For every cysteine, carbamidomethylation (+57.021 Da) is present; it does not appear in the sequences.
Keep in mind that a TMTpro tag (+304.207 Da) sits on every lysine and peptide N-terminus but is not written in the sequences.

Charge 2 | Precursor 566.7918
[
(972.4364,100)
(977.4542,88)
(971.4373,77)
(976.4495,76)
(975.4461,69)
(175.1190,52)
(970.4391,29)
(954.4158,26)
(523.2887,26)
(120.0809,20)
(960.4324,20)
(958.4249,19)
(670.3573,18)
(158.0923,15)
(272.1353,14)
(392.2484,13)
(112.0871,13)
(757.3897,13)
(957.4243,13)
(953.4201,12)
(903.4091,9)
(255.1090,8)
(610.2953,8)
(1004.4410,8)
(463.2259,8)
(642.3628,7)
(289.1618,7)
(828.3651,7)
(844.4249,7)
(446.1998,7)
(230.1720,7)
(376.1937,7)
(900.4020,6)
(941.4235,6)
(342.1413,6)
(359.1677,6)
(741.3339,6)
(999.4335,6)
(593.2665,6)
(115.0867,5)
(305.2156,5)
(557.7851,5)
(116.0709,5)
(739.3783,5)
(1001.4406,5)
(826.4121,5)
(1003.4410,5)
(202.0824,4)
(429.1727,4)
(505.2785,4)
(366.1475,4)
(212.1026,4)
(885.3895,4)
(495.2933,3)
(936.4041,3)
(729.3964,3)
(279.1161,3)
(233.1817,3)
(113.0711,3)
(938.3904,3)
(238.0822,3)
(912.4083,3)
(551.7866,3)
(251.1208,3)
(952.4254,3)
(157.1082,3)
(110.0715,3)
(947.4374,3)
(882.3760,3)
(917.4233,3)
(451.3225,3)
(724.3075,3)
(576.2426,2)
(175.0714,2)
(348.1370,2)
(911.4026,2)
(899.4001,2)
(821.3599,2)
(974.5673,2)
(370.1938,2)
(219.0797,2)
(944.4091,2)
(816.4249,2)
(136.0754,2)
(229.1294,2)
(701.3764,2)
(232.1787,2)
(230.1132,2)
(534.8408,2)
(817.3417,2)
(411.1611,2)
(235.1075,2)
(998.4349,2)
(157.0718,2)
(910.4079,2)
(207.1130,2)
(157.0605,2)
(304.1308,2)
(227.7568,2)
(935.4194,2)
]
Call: SMFSSNR (99%)
Modifications: only the fixed ones
Elemental formula: C41[13C]7H78N12[15N]2O15S
Calculated mass: 1131.5667 Da
Explained intensity: 29%
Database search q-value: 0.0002
From protein: Histone-lysine N-methyltransferase EZH2 (EZH2, Q15910)
Organism: Homo sapiens
Precursor neutral mass: 1131.569 Da
Residues the ladder does not order: none
Peak annotations: 112.0871 = immonium R-NH3, 120.0809 = immonium F, 157.1082 = y1-H2O, 158.0923 = y1-NH3, 175.1190 = y1, 272.1353 = y2-NH3, 289.1618 = y2, 305.2156 = cleaved tag, 348.1370 = int MFS-H2O, 359.1677 = y3-NH3, 366.1475 = int MFS, 376.1937 = y3, 392.2484 = b1, 446.1998 = y4-NH3, 463.2259 = y4, 495.2933 = a2, 505.2785 = b2-H2O, 523.2887 = b2, 557.7851 = prec-H2O(2+), 593.2665 = y5-NH3, 610.2953 = y5, 642.3628 = a3, 670.3573 = b3, 724.3075 = y6-NH3, 729.3964 = a4, 739.3783 = b4-H2O, 741.3339 = y6, 757.3897 = b4, 816.4249 = a5, 826.4121 = b5-H2O, 844.4249 = b5

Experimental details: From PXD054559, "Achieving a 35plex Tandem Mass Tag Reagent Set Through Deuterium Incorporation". The analysed material came from Homo sapiens. Sample conditions: material: cells. The protease used was trypsin. Dissociation method: HCD.